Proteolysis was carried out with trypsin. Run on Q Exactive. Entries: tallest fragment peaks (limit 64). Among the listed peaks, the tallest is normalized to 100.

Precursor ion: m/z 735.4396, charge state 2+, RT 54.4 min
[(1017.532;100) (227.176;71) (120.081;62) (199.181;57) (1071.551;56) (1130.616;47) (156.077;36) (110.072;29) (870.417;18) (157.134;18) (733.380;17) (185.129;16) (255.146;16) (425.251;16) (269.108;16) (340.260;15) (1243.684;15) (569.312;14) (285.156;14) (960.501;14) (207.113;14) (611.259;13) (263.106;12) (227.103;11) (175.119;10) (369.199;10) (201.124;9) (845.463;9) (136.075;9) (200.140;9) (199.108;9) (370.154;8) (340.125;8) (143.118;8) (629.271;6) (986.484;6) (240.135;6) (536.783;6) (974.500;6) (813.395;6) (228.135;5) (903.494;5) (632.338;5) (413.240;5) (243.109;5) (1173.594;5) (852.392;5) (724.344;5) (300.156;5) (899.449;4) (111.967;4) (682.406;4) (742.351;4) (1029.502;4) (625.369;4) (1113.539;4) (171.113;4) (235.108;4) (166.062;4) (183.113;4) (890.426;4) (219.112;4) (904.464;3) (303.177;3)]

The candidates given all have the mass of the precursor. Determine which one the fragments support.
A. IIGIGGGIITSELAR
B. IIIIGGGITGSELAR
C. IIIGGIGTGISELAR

The answer is IIIIGGGITGSELAR, option B.

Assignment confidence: 99%
Annotation: 175.119 = y1 | 632.338 = y6 | 733.380 = y7 | 903.494 = y9 | 960.501 = y10 | 1017.532 = y11 | 1130.616 = y12 | 227.176 = b2 | 340.260 = b3 | 199.181 = a2 | 228.135 = internal IGG | 285.156 = internal IGGG
Likely co-fragmented peptide: LAIDIQNNFTPEYITVHGR/3 at m/z 734.39, with 185.129 = b2 | 369.199 = y3 | 413.240 = b4 | 569.312 = y5 | 845.463 = y7 | 974.500 = y8 | 1071.551 = y9